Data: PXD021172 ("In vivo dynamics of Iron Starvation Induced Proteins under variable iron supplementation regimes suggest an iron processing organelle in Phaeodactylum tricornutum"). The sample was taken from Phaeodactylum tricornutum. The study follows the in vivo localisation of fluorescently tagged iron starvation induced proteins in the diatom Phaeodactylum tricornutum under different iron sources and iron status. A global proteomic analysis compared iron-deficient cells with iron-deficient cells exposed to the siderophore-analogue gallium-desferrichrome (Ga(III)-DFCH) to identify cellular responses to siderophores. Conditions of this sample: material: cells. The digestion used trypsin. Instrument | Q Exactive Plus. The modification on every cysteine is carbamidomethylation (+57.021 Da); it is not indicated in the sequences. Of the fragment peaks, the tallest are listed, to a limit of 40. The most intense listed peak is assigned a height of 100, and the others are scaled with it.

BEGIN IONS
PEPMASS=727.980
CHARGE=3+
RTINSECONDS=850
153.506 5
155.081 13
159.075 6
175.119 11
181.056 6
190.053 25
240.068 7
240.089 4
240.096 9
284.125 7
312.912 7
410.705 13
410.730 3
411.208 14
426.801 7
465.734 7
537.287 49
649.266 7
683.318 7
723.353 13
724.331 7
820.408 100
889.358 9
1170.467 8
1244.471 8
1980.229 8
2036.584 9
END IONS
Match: [Acetyl]-M[Oxidation]M[Oxidation]QSHVTSEEQPGEPHQR
Probability correct: 90%
Monoisotopic mass: 2180.9215 Da
Explained intensity: 73%
Cleavages seen: 6 of 17
Protein match: Uncharacterized protein (PTTT1_LOCUS6663, A0A8J9T693)
Protein's organism: Phaeodactylum tricornutum
Precursor neutral mass: 2180.918 Da
Peak identities: y1 +R 175.119, y4 +PHQ 537.287, y6 +GE 723.353, y7 +P 820.408, y7^2+ 410.705, b1 +[Acetyl]-M[Oxidation] 190.053, b7 889.358, y8-H2O^2+ 465.734, b10-CH4SO 1170.467, PG internal 155.081, PGE internal 284.125, y7^2+ 13C 411.208